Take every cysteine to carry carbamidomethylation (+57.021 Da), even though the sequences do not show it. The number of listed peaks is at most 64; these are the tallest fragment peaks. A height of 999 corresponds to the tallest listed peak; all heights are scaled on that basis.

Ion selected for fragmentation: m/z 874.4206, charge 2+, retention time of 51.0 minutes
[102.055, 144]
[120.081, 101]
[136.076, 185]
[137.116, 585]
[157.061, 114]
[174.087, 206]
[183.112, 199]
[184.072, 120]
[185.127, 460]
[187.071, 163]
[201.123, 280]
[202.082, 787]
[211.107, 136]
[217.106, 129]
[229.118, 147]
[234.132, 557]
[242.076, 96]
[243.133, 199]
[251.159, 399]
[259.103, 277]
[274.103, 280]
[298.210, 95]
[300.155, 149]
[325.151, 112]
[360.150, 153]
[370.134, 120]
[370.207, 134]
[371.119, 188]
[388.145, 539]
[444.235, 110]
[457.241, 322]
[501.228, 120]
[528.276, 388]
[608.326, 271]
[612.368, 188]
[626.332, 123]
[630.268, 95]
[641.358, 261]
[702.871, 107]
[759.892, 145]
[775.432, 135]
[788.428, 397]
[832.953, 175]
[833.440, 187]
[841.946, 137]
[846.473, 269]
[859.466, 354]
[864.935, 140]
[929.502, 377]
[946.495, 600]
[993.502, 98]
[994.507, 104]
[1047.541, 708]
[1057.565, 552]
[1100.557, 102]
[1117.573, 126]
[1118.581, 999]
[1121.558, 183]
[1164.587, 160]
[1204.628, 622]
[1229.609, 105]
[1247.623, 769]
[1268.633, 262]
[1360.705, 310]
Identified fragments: {"y1": 185.13, "y3": 370.21, "y4": 457.24, "y5": 528.28, "y6": 641.36, "y7": 788.43, "y8": 859.47, "y9": 946.50, "y10": 1047.54, "y11": 1118.58, "y12": 1247.62, "y13": 1360.71, "b2": 202.08, "b3": 259.10, "b4": 388.15, "b5": 501.23, "b6": 630.27, "y12-18": 1229.61, "b2-18": 184.07, "b3-17": 242.08, "b4-18": 370.13, "b4-17": 371.12, "a2": 174.09, "a4": 360.15, "int GE": 187.07, "int EL": 243.13, "int SGE": 274.10, "int GEL": 300.16, "imm. E": 102.06, "imm. F": 120.08}
Interpretation: NSGELEATSAFLASGQR(+10) - very likely
PTMs: a heavy SILAC label on R17
Error: -8.3 ppm
Intensity explained: 56%
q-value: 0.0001
Species: Homo sapiens
Order not shown by the fragments: N1-S2, G15-Q16

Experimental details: Species of origin: Homo sapiens. The study seeks nuclear proteins that bind specifically to nucleosomes carrying H2A lysine 119 monoubiquitination. Immobilised unmodified H2A or H2AK119ub1 mononucleosomes were incubated with SILAC light or heavy 293T nuclear extracts, and the pull-downs were combined and analysed in forward and label-swapped reverse experiments, each in duplicate. Conditions of this sample: strain: HEK293T; material: nuclear extract pull-down; extract: mononucleosome pull-down, in-gel digest; bait: H2AK119ub1 mononucleosome and unmodified H2A mononucleosome mixed. The protease used was trypsin. The peptide ions were fragmented by HCD; the mass spectrometer was Q Exactive.